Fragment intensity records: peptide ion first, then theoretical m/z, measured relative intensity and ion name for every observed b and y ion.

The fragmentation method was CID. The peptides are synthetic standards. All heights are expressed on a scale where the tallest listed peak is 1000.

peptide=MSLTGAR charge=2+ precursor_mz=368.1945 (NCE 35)
Peak: 175.1190, Intensity: 15 = y1
Peak: 219.0798, Intensity: 492 = b2
Peak: 246.1561, Intensity: 19 = y2
Peak: 259.1583, Intensity: 50 = y5^2
Peak: 303.1775, Intensity: 340 = y3
Peak: 332.1638, Intensity: 95 = b3
Peak: 404.2252, Intensity: 572 = y4
Peak: 433.2115, Intensity: 144 = b4
Peak: 490.2330, Intensity: 7 = b5
Peak: 517.3093, Intensity: 1000 = y5
Peak: 561.2701, Intensity: 6 = b6
Peak: 604.3413, Intensity: 794 = y6

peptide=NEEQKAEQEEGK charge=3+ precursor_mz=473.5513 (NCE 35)
Peak: 147.1128, Intensity: 3 = y1
Peak: 167.0921, Intensity: 1 = y3^2
Peak: 204.1343, Intensity: 46 = y2
Peak: 231.6134, Intensity: 4 = y4^2
Peak: 244.0928, Intensity: 98 = b2
Peak: 295.6426, Intensity: 25 = y5^2
Peak: 315.1481, Intensity: 29 = b5^2
Peak: 333.1768, Intensity: 23 = y3
Peak: 350.6667, Intensity: 15 = b6^2
Peak: 360.1639, Intensity: 15 = y6^2
Peak: 373.1354, Intensity: 53 = b3
Peak: 415.1880, Intensity: 67 = b7^2
Peak: 459.7300, Intensity: 87 = y8^2
Peak: 462.2195, Intensity: 1000 = y4
Peak: 501.1940, Intensity: 23 = b4
Peak: 523.7593, Intensity: 217 = y9^2
Peak: 543.7385, Intensity: 25 = b9^2
Peak: 588.2806, Intensity: 323 = y10^2
Peak: 590.2780, Intensity: 99 = y5
Peak: 608.2598, Intensity: 41 = b10^2
Peak: 629.2889, Intensity: 28 = b5
Peak: 636.7706, Intensity: 5 = b11^2
Peak: 652.8019, Intensity: 104 = y11^2
Peak: 700.3260, Intensity: 8 = b6
Peak: 719.3206, Intensity: 43 = y6
Peak: 790.3577, Intensity: 34 = y7
Peak: 829.3687, Intensity: 10 = b7
Peak: 918.4527, Intensity: 3 = y8
Peak: 957.4272, Intensity: 1 = b8
Peak: 1086.4698, Intensity: 2 = b9

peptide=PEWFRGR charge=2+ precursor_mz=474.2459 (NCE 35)
Peak: 175.1190, Intensity: 240 = y1
Peak: 227.1026, Intensity: 314 = b2
Peak: 232.1404, Intensity: 76 = y2
Peak: 268.1586, Intensity: 13 = y4^2
Peak: 361.1983, Intensity: 1000 = y5^2
Peak: 387.1901, Intensity: 65 = b6^2
Peak: 388.2415, Intensity: 109 = y3
Peak: 413.1819, Intensity: 118 = b3
Peak: 425.7196, Intensity: 191 = y6^2
Peak: 535.3099, Intensity: 58 = y4
Peak: 560.2504, Intensity: 33 = b4
Peak: 716.3515, Intensity: 46 = b5
Peak: 721.3893, Intensity: 226 = y5
Peak: 773.3729, Intensity: 126 = b6
Peak: 850.4318, Intensity: 92 = y6

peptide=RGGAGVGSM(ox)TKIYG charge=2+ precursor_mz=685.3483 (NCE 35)
Peak: 214.1299, Intensity: 1 = b2
Peak: 239.1026, Intensity: 7 = y2
Peak: 271.1513, Intensity: 2 = b3
Peak: 278.1535, Intensity: 2 = b7^2
Peak: 342.1884, Intensity: 18 = b4
Peak: 352.1867, Intensity: 13 = y3
Peak: 395.1872, Intensity: 4 = b9^2
Peak: 399.2099, Intensity: 12 = b5
Peak: 408.2020, Intensity: 2 = y7^2
Peak: 436.7128, Intensity: 8 = y8^2
Peak: 445.7111, Intensity: 12 = b10^2
Peak: 480.2816, Intensity: 16 = y4
Peak: 498.2783, Intensity: 86 = b6
Peak: 509.7585, Intensity: 86 = b11^2
Peak: 550.2762, Intensity: 8 = y11^2
Peak: 555.2997, Intensity: 28 = b7
Peak: 566.3006, Intensity: 1000 = b12^2
Peak: 578.7870, Intensity: 3 = y12^2
Peak: 581.3293, Intensity: 26 = y5
Peak: 607.2977, Intensity: 23 = y13^2
Peak: 642.3318, Intensity: 42 = b8
Peak: 647.8323, Intensity: 309 = b13^2
Peak: 728.3647, Intensity: 4 = y6
Peak: 789.3672, Intensity: 106 = b9
Peak: 815.3968, Intensity: 4 = y7
Peak: 872.4182, Intensity: 42 = y8
Peak: 890.4149, Intensity: 166 = b10
Peak: 971.4866, Intensity: 2 = y9
Peak: 1018.5098, Intensity: 144 = b11
Peak: 1028.5081, Intensity: 6 = y10
Peak: 1131.5939, Intensity: 11 = b12
Peak: 1156.5667, Intensity: 3 = y12
Peak: 1213.5881, Intensity: 4 = y13

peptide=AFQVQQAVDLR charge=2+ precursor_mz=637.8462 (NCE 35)
Peak: 219.1128, Intensity: 72 = b2
Peak: 288.2030, Intensity: 533 = y2
Peak: 347.1714, Intensity: 354 = b3
Peak: 351.2007, Intensity: 2 = y6^2
Peak: 403.2299, Intensity: 1000 = y3
Peak: 446.2398, Intensity: 352 = b4
Peak: 502.2984, Intensity: 431 = y4
Peak: 528.7935, Intensity: 421 = y9^2
Peak: 573.3355, Intensity: 418 = y5
Peak: 574.2984, Intensity: 344 = b5
Peak: 602.3276, Intensity: 38 = y10^2
Peak: 701.3940, Intensity: 553 = y6
Peak: 702.3569, Intensity: 416 = b6
Peak: 773.3940, Intensity: 367 = b7
Peak: 829.4526, Intensity: 769 = y7
Peak: 872.4625, Intensity: 773 = b8
Peak: 928.5211, Intensity: 582 = y8
Peak: 987.4894, Intensity: 253 = b9
Peak: 1056.5796, Intensity: 93 = y9
Peak: 1100.5735, Intensity: 236 = b10

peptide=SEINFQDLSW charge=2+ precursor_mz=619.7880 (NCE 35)
Peak: 205.0972, Intensity: 178 = y1
Peak: 217.0819, Intensity: 20 = b2
Peak: 292.1292, Intensity: 191 = y2
Peak: 330.1660, Intensity: 25 = b3
Peak: 405.2133, Intensity: 46 = y3
Peak: 444.2089, Intensity: 84 = b4
Peak: 520.2402, Intensity: 336 = y4
Peak: 591.2773, Intensity: 1000 = b5
Peak: 648.2988, Intensity: 214 = y5
Peak: 719.3359, Intensity: 295 = b6
Peak: 795.3672, Intensity: 75 = y6
Peak: 834.3629, Intensity: 53 = b7
Peak: 909.4101, Intensity: 58 = y7
Peak: 947.4469, Intensity: 131 = b8
Peak: 1022.4942, Intensity: 1 = y8
Peak: 1034.4789, Intensity: 214 = b9
Peak: 1151.5367, Intensity: 1 = y9

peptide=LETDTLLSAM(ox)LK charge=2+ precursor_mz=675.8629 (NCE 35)
Peak: 243.1339, Intensity: 173 = b2
Peak: 260.1969, Intensity: 39 = y2
Peak: 339.6964, Intensity: 1 = y6^2
Peak: 344.1816, Intensity: 58 = b3
Peak: 396.2384, Intensity: 5 = y7^2
Peak: 407.2323, Intensity: 188 = y3
Peak: 446.7622, Intensity: 4 = y8^2
Peak: 459.2086, Intensity: 108 = b4
Peak: 478.2694, Intensity: 365 = y4
Peak: 504.2757, Intensity: 10 = y9^2
Peak: 554.7996, Intensity: 64 = y10^2
Peak: 560.2562, Intensity: 127 = b5
Peak: 565.3014, Intensity: 1000 = y5
Peak: 619.3209, Intensity: 17 = y11^2
Peak: 673.3403, Intensity: 1 = b6
Peak: 678.3855, Intensity: 404 = y6
Peak: 786.4244, Intensity: 363 = b7
Peak: 791.4695, Intensity: 308 = y7
Peak: 873.4564, Intensity: 138 = b8
Peak: 892.5172, Intensity: 206 = y8
Peak: 944.4935, Intensity: 75 = b9
Peak: 1007.5442, Intensity: 148 = y9
Peak: 1091.5289, Intensity: 96 = b10
Peak: 1108.5918, Intensity: 659 = y10
Peak: 1204.6129, Intensity: 62 = b11
Peak: 1237.6344, Intensity: 15 = y11

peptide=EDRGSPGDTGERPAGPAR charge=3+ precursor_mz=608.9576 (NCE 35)
Peak: 172.1080, Intensity: 1 = y3^2
Peak: 175.1190, Intensity: 3 = y1
Peak: 201.0926, Intensity: 2 = b3^2
Peak: 236.1373, Intensity: 1 = y5^2
Peak: 245.0768, Intensity: 2 = b2
Peak: 246.1561, Intensity: 1 = y2
Peak: 273.1194, Intensity: 2 = b5^2
Peak: 284.6637, Intensity: 8 = y6^2
Peak: 343.2088, Intensity: 4 = y3
Peak: 350.1565, Intensity: 1 = b7^2
Peak: 362.7143, Intensity: 56 = y7^2
Peak: 400.2303, Intensity: 13 = y4
Peak: 401.1779, Intensity: 14 = b3
Peak: 407.6699, Intensity: 4 = b8^2
Peak: 427.2356, Intensity: 8 = y8^2
Peak: 458.1938, Intensity: 11 = b9^2
Peak: 458.1994, Intensity: 11 = b4
Peak: 471.2674, Intensity: 8 = y5
Peak: 506.2701, Intensity: 1000 = y10^2
Peak: 545.2314, Intensity: 25 = b5
Peak: 563.7836, Intensity: 17 = y11^2
Peak: 568.3202, Intensity: 86 = y6
Peak: 592.2944, Intensity: 36 = y12^2
Peak: 629.2764, Intensity: 36 = b12^2
Peak: 640.8207, Intensity: 58 = y13^2
Peak: 642.2842, Intensity: 15 = b6
Peak: 677.8027, Intensity: 7 = b13^2
Peak: 684.3367, Intensity: 12 = y14^2
Peak: 699.3057, Intensity: 11 = b7
Peak: 712.8475, Intensity: 74 = y15^2
Peak: 713.3213, Intensity: 74 = b14^2
Peak: 724.4213, Intensity: 8 = y7
Peak: 741.8320, Intensity: 18 = b15^2
Peak: 790.3584, Intensity: 5 = b16^2
Peak: 814.3326, Intensity: 350 = b8
Peak: 825.8770, Intensity: 77 = b17^2
Peak: 848.4115, Intensity: 8 = y17^2
Peak: 853.4639, Intensity: 2 = y8
Peak: 910.4854, Intensity: 2 = y9
Peak: 915.3802, Intensity: 4 = b9
Peak: 972.4017, Intensity: 6 = b10
Peak: 1011.5330, Intensity: 1 = y10
Peak: 1101.4443, Intensity: 14 = b11
Peak: 1126.5599, Intensity: 1 = y11
Peak: 1424.6876, Intensity: 1 = y15